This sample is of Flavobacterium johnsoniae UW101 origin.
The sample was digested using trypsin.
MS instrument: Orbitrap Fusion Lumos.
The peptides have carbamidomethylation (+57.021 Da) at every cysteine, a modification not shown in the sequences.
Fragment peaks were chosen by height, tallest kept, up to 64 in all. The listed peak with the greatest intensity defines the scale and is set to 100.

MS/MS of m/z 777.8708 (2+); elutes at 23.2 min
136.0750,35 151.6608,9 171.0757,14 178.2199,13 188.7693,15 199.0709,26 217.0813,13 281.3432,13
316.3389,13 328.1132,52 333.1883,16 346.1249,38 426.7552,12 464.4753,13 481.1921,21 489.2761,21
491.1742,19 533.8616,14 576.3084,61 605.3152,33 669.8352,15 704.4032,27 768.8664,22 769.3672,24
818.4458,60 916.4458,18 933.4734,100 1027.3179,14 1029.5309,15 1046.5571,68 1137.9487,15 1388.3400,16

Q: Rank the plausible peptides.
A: ESEYIDNKSGVSAR
Conf.: 0.99

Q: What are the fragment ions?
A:
* 136.08 = Y immonium
* 199.07 = b2-H2O
* 217.08 = b2
* 328.11 = b3-H2O
* 333.19 = y3
* 346.12 = b3
* 489.28 = y5
* 491.17 = b4-H2O
* 576.31 = y6
* 605.32 = y11++
* 669.84 = y12++
* 704.40 = y7
* 768.87 = prec-H2O++
* 769.37 = prec-H2O++ isotope
* 818.45 = y8
* 916.45 = y9-NH3
* 933.47 = y9
* 1029.53 = y10-NH3
* 1046.56 = y10

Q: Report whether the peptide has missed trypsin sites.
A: Missed after K8; count 1.

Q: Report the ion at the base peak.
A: That peak, m/z 933.4734, is y9: the last 9 residues (DNKSGVSAR), charge 1+.

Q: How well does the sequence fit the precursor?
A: The theoretical value, m/z 777.8734, yields a relative error of -3.3 ppm.

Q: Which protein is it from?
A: Mg-chelatase subunit ChlI-like protein (Fjoh_4336, A5FBS5), residues 296 to 309.